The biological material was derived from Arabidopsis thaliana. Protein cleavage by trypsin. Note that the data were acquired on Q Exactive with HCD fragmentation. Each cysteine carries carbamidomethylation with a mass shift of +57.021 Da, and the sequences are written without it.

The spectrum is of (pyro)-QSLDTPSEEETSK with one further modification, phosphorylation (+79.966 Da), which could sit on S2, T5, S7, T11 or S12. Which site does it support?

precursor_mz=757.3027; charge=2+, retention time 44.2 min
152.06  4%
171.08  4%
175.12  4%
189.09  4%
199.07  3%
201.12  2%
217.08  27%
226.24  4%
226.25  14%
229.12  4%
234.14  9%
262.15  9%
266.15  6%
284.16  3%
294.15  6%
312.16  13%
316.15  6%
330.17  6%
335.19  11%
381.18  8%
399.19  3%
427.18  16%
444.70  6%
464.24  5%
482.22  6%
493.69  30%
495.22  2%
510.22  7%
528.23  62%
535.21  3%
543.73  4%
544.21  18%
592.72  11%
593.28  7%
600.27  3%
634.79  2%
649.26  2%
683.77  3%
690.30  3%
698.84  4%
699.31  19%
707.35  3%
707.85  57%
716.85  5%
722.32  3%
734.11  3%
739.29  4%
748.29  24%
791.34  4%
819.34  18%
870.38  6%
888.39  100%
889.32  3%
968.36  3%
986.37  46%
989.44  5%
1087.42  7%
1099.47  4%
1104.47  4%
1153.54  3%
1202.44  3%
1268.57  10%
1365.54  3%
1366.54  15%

S7 is the site: (pyro)-QSLDTPS(ph)EEETSK. The signal assigned to y8++ at 493.69, b5 at 528.23 and y8 at 986.37 is compatible with S7 and not with T5. The site that agrees with y3 at 335.19, y4 at 464.24 and y5 at 593.28 is S7 and not T11. The assignment to S7 agrees with y8++ at 493.69, b5 at 528.23 and y8 at 986.37, while the assignment to S2 does not.

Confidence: very high, 99%
Matched peaks:
| m/z | ion |
|---|---|
| 171.08 | a2 |
| 189.09 | int TS |
| 199.07 | b2 |
| 201.12 | int SL |
| 217.08 | int DT |
| 229.12 | int LD |
| 234.14 | y2 |
| 284.16 | a3 |
| 294.15 | b3-H2O |
| 312.16 | b3 |
| 316.15 | int SLD |
| 330.17 | int LDT |
| 335.19 | y3 |
| 399.19 | a4 |
| 427.18 | b4 |
| 444.70 | y8-H3PO4++ |
| 464.24 | y4 |
| 493.69 | y8++ |
| 495.22 | y9-H3PO4++ |
| 510.22 | b5-H2O |
| 528.23 | b5 |
| 535.21 | y9-H2O++ |
| 544.21 | y9++ |
| 592.72 | y10-H2O++ |
| 593.28 | y5 |
| 649.26 | y11-H2O++ |
| 722.32 | y6 |
| 748.29 | precursor-H2O++ |
| 791.34 | y7-H3PO4 |
| 888.39 | y8-H3PO4 |
| 889.32 | y7 |
| 968.36 | y8-H2O |
| 986.37 | y8 |
| 989.44 | y9-H3PO4 |
| 1087.42 | y9 |
| 1104.47 | y10-H3PO4 |
| 1202.44 | y10 |